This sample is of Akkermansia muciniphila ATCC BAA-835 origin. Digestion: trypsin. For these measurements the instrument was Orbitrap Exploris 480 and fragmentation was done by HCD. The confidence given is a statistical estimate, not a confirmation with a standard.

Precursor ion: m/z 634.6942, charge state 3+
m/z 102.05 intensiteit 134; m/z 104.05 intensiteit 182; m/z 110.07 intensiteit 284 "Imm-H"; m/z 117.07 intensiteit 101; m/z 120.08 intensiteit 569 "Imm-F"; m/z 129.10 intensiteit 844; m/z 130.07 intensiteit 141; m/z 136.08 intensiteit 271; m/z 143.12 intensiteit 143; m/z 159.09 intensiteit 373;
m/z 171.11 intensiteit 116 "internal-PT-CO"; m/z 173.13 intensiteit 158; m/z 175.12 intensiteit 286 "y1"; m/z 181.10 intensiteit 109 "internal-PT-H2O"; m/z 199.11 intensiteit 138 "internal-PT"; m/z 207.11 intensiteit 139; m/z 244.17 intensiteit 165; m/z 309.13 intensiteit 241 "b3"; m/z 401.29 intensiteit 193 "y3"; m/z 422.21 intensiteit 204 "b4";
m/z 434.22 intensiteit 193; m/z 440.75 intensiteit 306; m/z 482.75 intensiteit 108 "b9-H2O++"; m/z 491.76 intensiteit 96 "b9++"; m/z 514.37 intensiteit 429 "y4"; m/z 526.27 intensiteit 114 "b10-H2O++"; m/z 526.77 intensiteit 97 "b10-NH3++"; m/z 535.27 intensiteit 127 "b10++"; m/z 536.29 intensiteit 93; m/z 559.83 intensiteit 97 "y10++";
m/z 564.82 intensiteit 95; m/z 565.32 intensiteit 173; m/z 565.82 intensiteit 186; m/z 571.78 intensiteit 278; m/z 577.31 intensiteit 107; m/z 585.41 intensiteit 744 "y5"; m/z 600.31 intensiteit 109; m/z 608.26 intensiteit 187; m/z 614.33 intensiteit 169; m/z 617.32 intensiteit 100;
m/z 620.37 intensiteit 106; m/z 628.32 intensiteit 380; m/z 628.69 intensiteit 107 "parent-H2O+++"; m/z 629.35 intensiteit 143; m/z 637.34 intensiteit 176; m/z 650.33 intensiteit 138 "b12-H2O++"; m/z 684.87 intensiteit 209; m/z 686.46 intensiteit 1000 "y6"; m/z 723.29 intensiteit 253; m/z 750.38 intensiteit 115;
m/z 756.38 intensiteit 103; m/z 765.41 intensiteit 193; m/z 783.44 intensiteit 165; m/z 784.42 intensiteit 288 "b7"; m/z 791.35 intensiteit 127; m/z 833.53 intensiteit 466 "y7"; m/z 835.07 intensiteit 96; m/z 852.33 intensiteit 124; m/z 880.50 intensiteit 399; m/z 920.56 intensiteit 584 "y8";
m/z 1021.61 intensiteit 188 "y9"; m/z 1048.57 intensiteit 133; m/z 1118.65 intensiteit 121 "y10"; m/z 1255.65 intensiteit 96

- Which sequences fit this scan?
  NGHLKFSPTSFTALLLR
Confidence: very strong

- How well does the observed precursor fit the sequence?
  The calculated m/z is 634.6914, so the error is +4.4 ppm.